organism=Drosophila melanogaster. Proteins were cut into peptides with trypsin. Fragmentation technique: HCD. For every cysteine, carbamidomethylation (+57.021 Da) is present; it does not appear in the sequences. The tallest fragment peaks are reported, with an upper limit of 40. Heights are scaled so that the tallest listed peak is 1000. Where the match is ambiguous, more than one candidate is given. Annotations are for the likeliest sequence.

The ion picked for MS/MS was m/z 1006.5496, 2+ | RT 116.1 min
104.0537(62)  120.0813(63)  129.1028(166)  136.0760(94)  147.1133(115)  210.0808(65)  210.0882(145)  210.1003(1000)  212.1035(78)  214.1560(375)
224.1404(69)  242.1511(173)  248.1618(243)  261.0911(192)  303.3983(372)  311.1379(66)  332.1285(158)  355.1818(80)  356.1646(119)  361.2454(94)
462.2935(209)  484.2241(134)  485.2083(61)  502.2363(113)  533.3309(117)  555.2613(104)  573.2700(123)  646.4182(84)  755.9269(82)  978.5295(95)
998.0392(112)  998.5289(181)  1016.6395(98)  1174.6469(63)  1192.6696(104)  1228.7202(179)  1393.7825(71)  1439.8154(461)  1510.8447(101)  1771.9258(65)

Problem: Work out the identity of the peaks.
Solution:
y1 +K	147.1133
y2 +T	248.1618
y3 +I	361.2454
y4 +T	462.2935
y5 +A	533.3309
y6 +L	646.4182
y9 +KEL	1016.6395
y11 +PD	1228.7202
y13 +PN	1439.8154
y14 +A	1510.8447
y14 2+	755.9269
b2 +QI	242.1511
b4 +ME	502.2363
b5 +A	573.2700
y1-H2O	129.1028
b2-H2O	224.1404
b3-H2O	355.1818
b3-NH3	356.1646
b4-H2O	484.2241
b4-NH3	485.2083
b5-H2O	555.2613
a2	214.1560
parent-NH3 2+	998.0392
internal PN	212.1035
internal ME	261.0911
internal MEA	332.1285
imm(M)	104.0537

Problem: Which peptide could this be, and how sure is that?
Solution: QIMEAPNPDKELLATITK (firm, 99%)

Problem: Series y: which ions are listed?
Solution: y1, y2, y3, y4, y5, y6, y9, y11, y13 and y14.

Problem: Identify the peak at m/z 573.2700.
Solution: That peak, m/z 573.2700, is b5: the first 5 residues (QIMEA), charge 1+.

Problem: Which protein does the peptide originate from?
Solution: 5-demethoxyubiquinone hydroxylase, mitochondrial (Coq7, Q9W3W4), residues 158 to 175.

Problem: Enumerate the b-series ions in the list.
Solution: b2, b4 and b5.